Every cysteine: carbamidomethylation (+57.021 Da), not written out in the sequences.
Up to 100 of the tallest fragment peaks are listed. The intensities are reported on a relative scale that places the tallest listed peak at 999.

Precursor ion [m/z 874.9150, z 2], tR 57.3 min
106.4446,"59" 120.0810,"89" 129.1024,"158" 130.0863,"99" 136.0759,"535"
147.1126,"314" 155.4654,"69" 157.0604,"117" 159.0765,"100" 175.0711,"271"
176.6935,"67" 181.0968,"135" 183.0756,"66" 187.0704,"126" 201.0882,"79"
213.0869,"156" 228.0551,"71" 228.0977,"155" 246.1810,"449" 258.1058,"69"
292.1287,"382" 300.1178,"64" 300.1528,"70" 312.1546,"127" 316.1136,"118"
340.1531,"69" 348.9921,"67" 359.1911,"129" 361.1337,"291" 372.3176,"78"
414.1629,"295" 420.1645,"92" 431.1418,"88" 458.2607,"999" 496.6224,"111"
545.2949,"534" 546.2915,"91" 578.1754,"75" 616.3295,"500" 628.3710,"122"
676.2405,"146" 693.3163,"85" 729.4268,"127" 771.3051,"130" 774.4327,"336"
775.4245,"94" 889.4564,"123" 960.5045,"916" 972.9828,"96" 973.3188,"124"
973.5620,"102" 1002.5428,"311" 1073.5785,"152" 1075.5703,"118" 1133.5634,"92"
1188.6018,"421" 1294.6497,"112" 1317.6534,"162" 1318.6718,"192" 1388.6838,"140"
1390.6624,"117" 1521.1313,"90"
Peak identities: {"y1 +K": 147.11, "y2 +V": 246.18, "y4 +PD": 458.26, "y5 +S": 545.29, "y6 +A": 616.33, "y10": 960.50, "y11 +L": 1073.58, "y12 +D": 1188.60, "y13 +E": 1317.65, "y14 +A": 1388.68, "b2 +SS": 175.07, "b4 +AD": 361.13, "b7 +AED": 676.24, "y1-H2O": 129.10, "y1-NH3": 130.09, "b2-H2O": 157.06, "b3-H2O": 228.10, "b5-H2O": 414.16, "b8-H2O": 771.31, "int(SA)": 159.08, "int(AE-H2O)": 183.08, "int(AD)": 187.07, "int(AE)": 201.09, "int(PD)": 213.09, "int(ADA)": 258.11, "int(SPD)": 300.12, "int(PDV)": 312.15, "int(DAE)": 316.11, "int(SIAS)": 359.19, "int(DAED)": 431.14}
Call: SSADAEDLSGSIASPDVK (confidence 99%)
Modified residues: none
Theoretical neutral mass: 1747.8112 Da
Error: +2.4 ppm
Backbone bonds with an ion: 11 of 17
Protein match: Protein YIPF4 (YIPF4, Q9BSR8)
Location: 21-38

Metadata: The material is from Homo sapiens. Experimental condition: method: Q Exactive, LC-MS/MS. Fragmentation was done with HCD.